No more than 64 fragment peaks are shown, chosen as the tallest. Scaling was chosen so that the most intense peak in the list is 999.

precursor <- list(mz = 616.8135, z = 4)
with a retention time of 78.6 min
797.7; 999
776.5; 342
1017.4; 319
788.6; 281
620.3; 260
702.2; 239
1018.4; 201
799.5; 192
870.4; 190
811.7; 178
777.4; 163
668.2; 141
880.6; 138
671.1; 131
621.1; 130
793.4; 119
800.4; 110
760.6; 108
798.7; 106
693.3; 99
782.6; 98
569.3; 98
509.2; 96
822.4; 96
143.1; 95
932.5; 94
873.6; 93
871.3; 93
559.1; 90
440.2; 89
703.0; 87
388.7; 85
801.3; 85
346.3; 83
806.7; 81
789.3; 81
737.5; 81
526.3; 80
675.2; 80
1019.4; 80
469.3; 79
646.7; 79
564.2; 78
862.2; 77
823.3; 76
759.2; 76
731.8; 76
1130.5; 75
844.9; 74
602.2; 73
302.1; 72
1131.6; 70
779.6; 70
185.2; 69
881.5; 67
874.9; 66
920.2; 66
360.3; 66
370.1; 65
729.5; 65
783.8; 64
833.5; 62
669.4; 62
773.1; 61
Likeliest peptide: IHPGTNVGIGGDDTLFAMVEGHVK
ID confidence: 99%
Calculated mass: 2463.2216 Da
Organism: Filifactor alocis
Residues the ladder does not order: I1-N6, G10-T14, M18-V19, G21-K24
Assignments: b16^2 797.7; b8 776.5; y9 1017.4; y15^2 788.6; b6 620.3; y9 13C 1018.4; y7 799.5; y8 870.4; b8 13C 777.4; y6 or b14^2 668.2; b6 13C 621.1; y7 13C 800.4; y5 569.3; y9^2 509.2; y17^2 873.6; y8 13C 871.3; y4 440.2; b8^2 388.7; y15^3 526.3; y10 1130.5; y16^2 844.9; b6-H2O 602.2; b7^2 360.3; b17^2 833.5

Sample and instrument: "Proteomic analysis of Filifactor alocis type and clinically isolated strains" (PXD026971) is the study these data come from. organism=Filifactor alocis. The sample: material: cells; medium: fastidious anaerobe agar; time: 3 days; extract: tryptic digest (PreOmics iST). enzyme=trypsin. Recorded with HCD fragmentation (instrument: Orbitrap Fusion). Fragment tolerance: 0.5 m/z.